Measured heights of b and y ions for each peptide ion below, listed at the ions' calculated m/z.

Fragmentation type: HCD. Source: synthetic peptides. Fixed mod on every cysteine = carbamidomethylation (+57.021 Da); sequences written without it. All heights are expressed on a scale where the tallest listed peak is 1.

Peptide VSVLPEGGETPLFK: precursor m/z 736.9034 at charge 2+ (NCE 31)
147.1128|0.035 [y1]
187.1077|0.141 [b2]
286.1761|0.388 [b3]
294.1812|0.059 [y2]
399.2602|0.106 [b4]
504.3181|0.224 [y4]
537.7769|0.682 [y10^2]
594.3190|0.141 [y11^2]
605.3657|0.059 [y5]
791.4298|0.024 [y7]
848.4512|0.153 [y8]
977.4938|0.071 [y9]
1074.5466|1.000 [y10]
1187.6306|0.071 [y11]

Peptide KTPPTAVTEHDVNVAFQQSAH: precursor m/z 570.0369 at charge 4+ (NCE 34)
156.0768|1.000 [y1]
227.1139|0.110 [y2]
230.1499|0.070 [b2]
285.6352|0.020 [y5^2]
314.1459|0.150 [y3]
359.1694|0.050 [y6^2]
442.2045|0.130 [y4]
444.2221|0.030 [y8^2]
497.2597|0.020 [b14^3]
561.2692|0.020 [y15^3]
569.9615|0.040 [b16^3]
570.2631|0.360 [y5]
589.2960|0.160 [b11^2]
596.3402|0.050 [b6]
608.2913|0.030 [y11^2]
638.8303|0.190 [b12^2]
695.8517|0.660 [b13^2]
717.3315|0.370 [y6]
745.3859|0.210 [b14^2]
780.9045|0.070 [b15^2]
788.3686|0.090 [y7]

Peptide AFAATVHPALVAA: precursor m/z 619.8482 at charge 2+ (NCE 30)
161.0921|1.000 [y2]
219.1128|0.970 [b2]
260.1605|0.080 [y3]
290.1499|0.540 [b3]
361.1870|0.080 [b4]
398.2110|0.020 [b8^2]
433.7296|0.060 [b9^2]
462.2347|0.050 [b5]
490.2716|0.130 [b10^2]
539.8058|0.040 [b11^2]
541.3344|0.170 [y6]
561.3031|0.050 [b6]
575.3244|0.020 [b12^2]
678.3933|0.080 [y7]
698.3621|0.320 [b7]
777.4617|0.040 [y8]
795.4148|0.030 [b8]
878.5094|0.210 [y9]
949.5466|0.250 [y10]
979.5359|0.780 [b10]
1020.5837|0.410 [y11]
1078.6044|0.650 [b11]
1149.6415|0.040 [b12]

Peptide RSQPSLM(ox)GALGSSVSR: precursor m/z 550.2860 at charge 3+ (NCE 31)
175.1190|0.040 [y1]
262.1510|0.030 [y2]
278.6455|0.040 [b5^2]
335.1876|0.020 [b6^2]
353.1981|0.030 [y7^2]
361.2194|0.030 [y3]
372.1990|0.180 [b3]
408.7053|0.200 [b7^2]
437.2160|0.280 [b8^2]
448.2514|0.080 [y4]
472.7346|0.120 [b9^2]
529.2766|0.090 [b10^2]
535.2834|0.170 [y5]
556.2838|0.130 [b5]
592.3049|1.000 [y6]
639.3295|0.020 [y13^2]
669.3679|0.340 [b6]
705.3890|0.560 [y7]
776.4261|0.060 [y8]
816.4033|0.060 [b7]
833.4476|0.280 [y9]
873.4247|0.230 [b8]
944.4619|0.260 [b9]
980.4830|0.040 [y10]

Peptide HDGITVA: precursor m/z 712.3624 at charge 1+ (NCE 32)
189.1234|0.020 [y2]
253.0931|1.000 [b2]
290.1711|0.030 [y3]
310.1146|0.560 [b3]
423.1987|0.800 [b4]
524.2463|0.350 [b5]
623.3148|0.360 [b6]

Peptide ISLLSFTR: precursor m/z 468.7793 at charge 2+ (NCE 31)
175.1190|0.090 [y1]
201.1234|0.350 [b2]
276.1666|0.030 [y2]
314.2074|0.090 [b3]
423.2350|0.110 [y3]
510.2671|0.870 [y4]
623.3511|0.780 [y5]
736.4352|0.730 [y6]
823.4672|1.000 [y7]

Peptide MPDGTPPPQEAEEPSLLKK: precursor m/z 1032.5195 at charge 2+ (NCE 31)
229.1005|0.030 [b2]
275.2078|0.080 [y2]
344.1275|0.020 [b3]
388.2918|0.040 [y3]
401.1489|0.030 [b4]
502.1966|0.140 [b5]
599.2494|0.010 [b6]
684.8721|0.130 [y12^2]
685.4607|0.120 [y6]
733.3985|0.380 [y13^2]
781.9249|1.000 [y14^2]
814.5033|0.030 [y7]
943.5459|0.020 [y8]
966.9993|0.040 [y18^2]
1014.5830|0.060 [y9]
1143.6256|0.040 [y10]
1368.7369|0.150 [y12]
1379.5784|0.010 [b13]
1465.7897|0.180 [y13]
1562.8424|0.310 [y14]

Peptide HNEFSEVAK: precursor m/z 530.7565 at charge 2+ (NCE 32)
147.1128|0.860 [y1]
218.1499|1.000 [y2]
252.1091|0.890 [b2]
308.1297|0.020 [b5^2]
317.2183|0.370 [y3]
372.6510|0.040 [b6^2]
381.1517|0.240 [b3]
422.1852|0.030 [b7^2]
446.2609|0.080 [y4]
528.2201|0.270 [b4]
533.2930|0.180 [y5]
615.2521|0.140 [b5]
680.3614|0.230 [y6]
744.2947|0.910 [b6]
809.4039|0.410 [y7]
843.3632|0.470 [b7]
914.4003|0.200 [b8]
923.4469|0.860 [y8]

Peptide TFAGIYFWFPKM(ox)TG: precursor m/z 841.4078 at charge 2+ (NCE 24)
177.0870|0.040 [y2]
249.1234|0.330 [b2]
320.1605|0.130 [b3]
324.1224|0.080 [y3]
377.1819|0.260 [b4]
452.2173|0.090 [y4]
490.2660|0.170 [b5]
549.2701|1.000 [y5]
653.3293|0.090 [b6]
696.3385|0.400 [y6]
717.3497|0.070 [y12^2]
753.3679|0.030 [b12^2]
800.3978|0.080 [b7]
803.8918|0.060 [b13^2]
882.4178|0.290 [y7]
986.4771|0.080 [b8]
1029.4862|0.320 [y8]
1133.5455|0.170 [b9]
1192.5496|0.580 [y9]
1305.6337|0.050 [y10]
1358.6932|0.050 [b11]
1362.6552|0.180 [y11]
1433.6923|0.190 [y12]

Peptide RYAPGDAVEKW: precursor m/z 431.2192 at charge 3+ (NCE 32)
205.0972|0.250 [y1]
281.1552|0.020 [y4^2]
320.1717|0.090 [b2]
333.1921|0.190 [y2]
374.1872|0.020 [y6^2]
391.2088|0.740 [b3]
451.2243|0.060 [y8^2]
462.2347|0.140 [y3]
544.2802|0.040 [b10^2]
545.2831|0.210 [b5]
561.3031|0.110 [y4]
632.3402|0.040 [y5]
660.3100|1.000 [b6]
731.3471|0.300 [b7]
804.3887|0.040 [y7]
830.4155|0.070 [b8]
959.4581|0.070 [b9]

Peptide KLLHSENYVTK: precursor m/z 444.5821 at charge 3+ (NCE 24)
147.1128|0.400 [y1]
246.6683|0.160 [b4^2]
248.1605|0.250 [y2]
290.1843|0.070 [b5^2]
347.2289|0.100 [y3]
354.7056|0.100 [b6^2]
411.7271|0.050 [b7^2]
420.7085|0.150 [y7^2]
489.2380|0.320 [y8^2]
492.3293|0.130 [b4]
493.2587|0.240 [b8^2]
510.2922|0.130 [y4]
542.7929|0.150 [b9^2]
545.7800|0.320 [y9^2]
593.3168|0.240 [b10^2]
602.3220|1.000 [y10^2]
624.3351|0.290 [y5]
753.3777|0.140 [y6]
840.4098|0.310 [y7]
985.5101|0.080 [b8]

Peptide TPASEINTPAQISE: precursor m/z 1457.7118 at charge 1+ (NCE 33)
148.0604|0.020 [y1]
199.1077|0.190 [b2]
235.0925|0.080 [y2]
270.1448|0.270 [b3]
348.1765|0.040 [y3]
357.1768|0.360 [b4]
476.2351|0.090 [y4]
486.2195|1.000 [b5]
547.2722|0.020 [y5]
599.3035|0.550 [b6]
644.3250|0.660 [y6]
713.3464|0.540 [b7]
745.3727|0.150 [y7]
814.3941|0.320 [b8]
859.4156|0.020 [y8]
911.4469|0.020 [b9]
982.4840|0.070 [b10]
1110.5426|0.060 [b11]
1223.6266|0.040 [b12]

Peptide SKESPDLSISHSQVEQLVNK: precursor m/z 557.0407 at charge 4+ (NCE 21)
147.1128|0.059 [y1]
173.0921|0.020 [b3^2]
216.1343|0.039 [b2]
261.1557|0.078 [y2]
301.1870|0.039 [y5^2]
322.6479|0.157 [b6^2]
360.2242|0.118 [y3]
379.1900|0.196 [b7^2]
422.7060|0.177 [b8^2]
432.2089|0.039 [b4]
461.2527|0.059 [y12^3]
466.2283|0.039 [b13^3]
473.3082|0.098 [y4]
490.2633|0.078 [y13^3]
527.9580|0.118 [y14^3]
529.2617|0.020 [b5]
542.2653|0.098 [b15^3]
584.9515|0.039 [b16^3]
591.3173|0.039 [y10^2]
598.6512|0.039 [y16^3]
601.3668|0.216 [y5]
622.6462|0.039 [b17^3]
634.8333|0.392 [y11^2]
644.2886|0.471 [b6]
691.3754|0.451 [y12^2]
698.8388|0.274 [b13^2]
713.3745|0.039 [y19^3]
730.4094|0.137 [y6]
734.8914|1.000 [y13^2]
748.3730|0.255 [b14^2]
757.3727|0.118 [b7]
791.4334|0.177 [y14^2]
812.8943|0.078 [b15^2]
844.4047|0.039 [b8]
848.9468|0.039 [y15^2]
876.9236|0.078 [b16^2]

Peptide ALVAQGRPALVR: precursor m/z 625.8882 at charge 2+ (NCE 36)
175.1190|1.000 [y1]
185.1284|0.870 [b2]
274.1874|0.060 [y2]
284.1969|0.500 [b3]
355.2340|0.120 [b4]
356.2348|0.030 [y6^2]
384.7456|0.040 [y7^2]
387.2714|0.040 [y3]
448.7749|0.060 [y8^2]
483.2926|0.020 [b5]
484.2934|0.090 [y9^2]
533.8276|0.150 [y10^2]
555.3613|0.600 [y5]
590.3697|0.070 [y11^2]
696.4152|0.200 [b7]
768.4839|0.050 [y7]
793.4679|0.090 [b8]
864.5050|0.060 [b9]
896.5425|0.040 [y8]
967.5796|0.060 [y9]
977.5891|0.170 [b10]
1066.6479|0.020 [y10]
1076.6575|0.310 [b11]